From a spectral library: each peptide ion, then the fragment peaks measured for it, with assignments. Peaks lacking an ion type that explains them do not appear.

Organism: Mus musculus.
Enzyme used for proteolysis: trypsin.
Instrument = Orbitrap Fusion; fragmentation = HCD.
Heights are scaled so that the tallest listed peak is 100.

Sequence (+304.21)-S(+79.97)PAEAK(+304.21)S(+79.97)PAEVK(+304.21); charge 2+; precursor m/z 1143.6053
305.215 23 whole tag | 451.320 45 y1 | 542.327 7 b3-H3PO4 | 550.389 28 y2 | 671.366 16 b4-H3PO4 | 679.433 14 y3
742.404 10 b5-H3PO4 | 769.349 9 b4 | 847.521 69 y5 | 859.015 18 y11-H3PO4 2+ | 916.546 10 y6-H3PO4 | 1094.614 61 precursor-H3PO4 2+
1095.115 100 precursor-H3PO4 2+ isotope | 1174.702 16 b6-H3PO4 | 1341.705 8 b7-H3PO4 | 1342.710 9 b7-H3PO4 isotope | 1419.887 8 y8-H3PO4 | 1717.030 11 y11-H3PO4
Match confidence: 99%

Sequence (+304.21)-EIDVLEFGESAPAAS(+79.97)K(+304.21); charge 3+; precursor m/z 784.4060
120.081 55 imm F | 141.102 14 internal AP-CO | 169.097 22 internal AP | 187.071 8 internal GE | 205.097 9 internal FG | 240.135 11 internal APA
243.134 8 internal LE | 305.214 4 whole tag | 334.140 12 internal EFG | 380.238 35 y5-H3PO4 2+ | 415.758 5 y6-H3PO4 2+ | 429.227 63 y5 2+
434.257 11 b1 | 451.321 15 y1 | 464.746 5 y6 2+ | 520.341 24 y2-H3PO4 | 547.343 12 b2 | 591.379 44 y3-H3PO4
618.321 8 y2 | 662.363 53 b3 | 662.413 9 y4-H3PO4 | 689.354 5 y3 | 759.469 100 y5-H3PO4 | 761.436 84 b4
830.508 9 y6-H3PO4 | 857.445 22 y5 | 874.520 49 b5 | 975.570 5 a6 | 1003.563 95 b6 | 1150.635 11 b7
1207.668 5 b8 | 1405.719 6 b10-H2O | 1423.745 4 b10
Match confidence: 99%